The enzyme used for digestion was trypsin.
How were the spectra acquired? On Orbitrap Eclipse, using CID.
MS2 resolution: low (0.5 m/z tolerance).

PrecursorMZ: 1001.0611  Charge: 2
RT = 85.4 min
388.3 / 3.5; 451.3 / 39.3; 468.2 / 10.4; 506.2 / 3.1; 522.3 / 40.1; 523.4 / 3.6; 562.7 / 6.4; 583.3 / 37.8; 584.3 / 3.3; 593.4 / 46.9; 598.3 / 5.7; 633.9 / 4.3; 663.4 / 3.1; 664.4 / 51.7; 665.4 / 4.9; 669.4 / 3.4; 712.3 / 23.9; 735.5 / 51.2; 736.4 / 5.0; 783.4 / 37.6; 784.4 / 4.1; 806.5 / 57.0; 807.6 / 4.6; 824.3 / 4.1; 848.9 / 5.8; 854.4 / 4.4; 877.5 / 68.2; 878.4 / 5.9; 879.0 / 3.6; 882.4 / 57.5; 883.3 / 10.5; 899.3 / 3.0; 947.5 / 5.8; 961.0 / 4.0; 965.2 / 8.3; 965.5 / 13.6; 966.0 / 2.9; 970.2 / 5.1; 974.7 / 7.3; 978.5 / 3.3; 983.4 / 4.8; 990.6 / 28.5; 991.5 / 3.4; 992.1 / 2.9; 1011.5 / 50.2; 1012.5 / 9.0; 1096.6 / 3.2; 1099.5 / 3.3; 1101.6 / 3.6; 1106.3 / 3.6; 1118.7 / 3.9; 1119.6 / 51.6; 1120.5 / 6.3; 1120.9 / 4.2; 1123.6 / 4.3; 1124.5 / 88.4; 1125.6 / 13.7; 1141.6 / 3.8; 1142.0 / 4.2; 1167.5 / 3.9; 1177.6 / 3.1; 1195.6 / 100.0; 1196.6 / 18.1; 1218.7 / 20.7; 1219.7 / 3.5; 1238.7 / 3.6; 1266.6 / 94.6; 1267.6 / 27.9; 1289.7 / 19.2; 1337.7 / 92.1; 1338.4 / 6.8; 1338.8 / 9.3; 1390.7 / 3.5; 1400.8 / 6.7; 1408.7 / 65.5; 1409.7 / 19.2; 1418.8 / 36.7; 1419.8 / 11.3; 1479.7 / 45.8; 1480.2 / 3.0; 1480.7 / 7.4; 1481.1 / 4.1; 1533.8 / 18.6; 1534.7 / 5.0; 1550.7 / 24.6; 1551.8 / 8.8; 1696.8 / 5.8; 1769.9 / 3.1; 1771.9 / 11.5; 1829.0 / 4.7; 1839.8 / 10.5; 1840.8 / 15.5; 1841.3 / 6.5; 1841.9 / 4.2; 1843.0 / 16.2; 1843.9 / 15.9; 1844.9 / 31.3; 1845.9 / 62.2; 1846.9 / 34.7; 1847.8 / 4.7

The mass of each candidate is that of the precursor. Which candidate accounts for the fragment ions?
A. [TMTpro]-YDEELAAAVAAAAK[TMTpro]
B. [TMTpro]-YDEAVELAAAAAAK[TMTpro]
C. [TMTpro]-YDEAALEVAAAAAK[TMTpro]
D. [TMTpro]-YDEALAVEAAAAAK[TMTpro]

B = [TMTpro]-YDEAVELAAAAAAK[TMTpro]. Matched fragment ions of the b and y series: 18 for A, 26 for B, 22 for C and 20 for D.

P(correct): 0.99
Annotated peaks: 451.3 is y1+, 522.3 is y2+, 593.4 is y3+, 664.4 is y4+, 735.5 is y5+, 806.5 is y6+, 877.5 is y7+, 990.6 is y8+, 1119.6 is y9+, 1218.7 is y10+, 1289.7 is y11+, 1418.8 is y12+, 1533.8 is y13+, 468.2 is b1+, 583.3 is b2+, 712.3 is b3+, 783.4 is b4+, 882.4 is b5+, 1011.5 is b6+, 1124.5 is b7+, 1195.6 is b8+, 1266.6 is b9+, 1337.7 is b10+, 1408.7 is b11+, 1479.7 is b12+, 1550.7 is b13+, 1101.6 is y9-H2O+, 1400.8 is y12-H2O+, 1177.6 is b8-H2O+, 1390.7 is b11-H2O+, 854.4 is a5+, 1096.6 is a7+, 1238.7 is a9+, 992.1 is prec-H2O++, 523.4 is y2+ iso1, 584.3 is b2+ iso1, 665.4 is y4+ iso1, 736.4 is y5+ iso1, 784.4 is b4+ iso1, 807.6 is y6+ iso1, 878.4 is y7+ iso1, 883.3 is b5+ iso1, 991.5 is y8+ iso1, 1012.5 is b6+ iso1, 1120.5 is y9+ iso1, 1125.6 is b7+ iso1, 1196.6 is b8+ iso1, 1219.7 is y10+ iso1, 1267.6 is b9+ iso1, 1409.7 is b11+ iso1, 1419.8 is y12+ iso1, 1534.7 is y13+ iso1, 1551.8 is b13+ iso1